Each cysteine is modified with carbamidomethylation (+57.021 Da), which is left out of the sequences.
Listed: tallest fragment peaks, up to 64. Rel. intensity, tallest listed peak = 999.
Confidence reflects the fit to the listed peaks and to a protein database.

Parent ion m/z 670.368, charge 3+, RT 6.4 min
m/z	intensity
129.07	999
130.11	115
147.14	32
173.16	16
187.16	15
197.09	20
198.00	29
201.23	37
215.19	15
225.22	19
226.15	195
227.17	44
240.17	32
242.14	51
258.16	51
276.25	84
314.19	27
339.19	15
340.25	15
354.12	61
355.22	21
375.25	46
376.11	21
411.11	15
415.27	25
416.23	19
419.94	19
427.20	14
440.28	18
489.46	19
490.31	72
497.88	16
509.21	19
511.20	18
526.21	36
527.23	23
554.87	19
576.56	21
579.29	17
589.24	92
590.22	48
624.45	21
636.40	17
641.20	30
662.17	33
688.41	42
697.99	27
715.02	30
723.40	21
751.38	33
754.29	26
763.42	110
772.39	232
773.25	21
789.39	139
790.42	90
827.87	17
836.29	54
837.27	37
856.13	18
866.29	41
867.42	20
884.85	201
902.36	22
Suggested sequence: IKPKPQQGDDITVVDVEK
Assignment confidence: 0.99
Mods: none
Monoisotopic mass: 2008.0841 Da
Intensity explained: 52%
Bonds covered: 9 of 17
Fragment annotation: y1-H2O = 129.07 | y1 = 147.14 | b2 = 242.14 | y2-H2O = 258.16 | y2 = 276.25 | y3 = 375.25 | y4 = 490.31 | y5 = 589.24 | y5 M+1 = 590.22 | y6 = 688.41 | y13++ = 723.40 | y7 = 789.39 | y7 M+1 = 790.42 | y16++ = 884.85

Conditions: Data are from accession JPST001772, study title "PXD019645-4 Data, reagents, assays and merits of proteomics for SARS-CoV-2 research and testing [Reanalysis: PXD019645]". Spectral libraries for DIA and PRM assays of viral proteins were also generated. The digesting enzyme was trypsin. Acquisition was done on Orbitrap Fusion Lumos. MS2 resolution: low (0.5 m/z tolerance).